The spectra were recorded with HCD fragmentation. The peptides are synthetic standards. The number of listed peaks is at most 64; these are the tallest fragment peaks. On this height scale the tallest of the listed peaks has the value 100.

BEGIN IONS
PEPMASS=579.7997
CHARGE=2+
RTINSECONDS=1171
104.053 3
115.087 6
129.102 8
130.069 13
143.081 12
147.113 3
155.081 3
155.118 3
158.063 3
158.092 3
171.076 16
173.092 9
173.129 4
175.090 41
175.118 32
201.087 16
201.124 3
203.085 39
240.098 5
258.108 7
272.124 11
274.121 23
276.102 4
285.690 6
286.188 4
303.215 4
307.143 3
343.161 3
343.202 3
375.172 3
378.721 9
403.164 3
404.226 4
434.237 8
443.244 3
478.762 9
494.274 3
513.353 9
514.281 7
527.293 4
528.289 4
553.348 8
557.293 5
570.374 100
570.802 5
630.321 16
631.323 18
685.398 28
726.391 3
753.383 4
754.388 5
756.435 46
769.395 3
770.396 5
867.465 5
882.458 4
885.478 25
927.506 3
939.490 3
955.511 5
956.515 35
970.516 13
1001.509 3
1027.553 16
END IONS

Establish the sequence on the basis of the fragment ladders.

The precursor ion (m/z 579.7997, charge 2+) has a neutral mass of 1157.585 Da.

Stepping through the y ions from the C-terminus, beginning from water plus a proton (19.018):
y1 175.118: +156.100 = R
y2 303.215: +128.097 = K
y4 513.353: +210.138 = a gap, perhaps L/I + P
y5 570.374: +57.021 = G
y6 685.398: +115.024 = D
y7 756.435: +71.037 = A
y8 885.478: +129.043 = E
y9 956.515: +71.037 = A
y10 1027.553: +71.038 = A
Final y -> MH+: 131.04 = M

The b series is read from the N-terminus and starts from a proton (1.007):
b2 203.085: +202.078 = a gap, perhaps A + M, or D + S, or T + T
b3 274.121: +71.036 = A
b4 403.164: +129.043 = E

Together the steps give MAAEADG<gap 210.138>KR, with each open stretch written as its mass.

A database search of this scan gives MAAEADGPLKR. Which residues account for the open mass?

210.138 = PL (calculated 210.137)
Calculated mass 1157.586 Da; observed 1157.585 Da.

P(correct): 99%
Peak annotations: immonium M at 104.053; AA-CO internal at 115.087; AA internal at 143.081; GP internal at 155.081; y1-NH3 at 158.092; AE-CO internal at 173.092; a2 at 175.090; y1 at 175.118; AE internal at 201.087; b2 at 203.085; AAE internal at 272.124; b3 at 274.121; y5++ at 285.690; y2-NH3 at 286.188; y2 at 303.215; AAEA internal at 343.161; y6++ at 343.202; a4 at 375.172; y7++ at 378.721; b4 at 403.164; y8-H2O++ at 434.237; y8++ at 443.244; y9++ at 478.762; y4 at 513.353; y10++ at 514.281; y5-NH3 at 553.348; y5 at 570.374; y6 at 685.398; y7 at 756.435; y8-H2O at 867.465; y8 at 885.478; y9-NH3 at 939.490; y9 at 956.515; y10 at 1027.553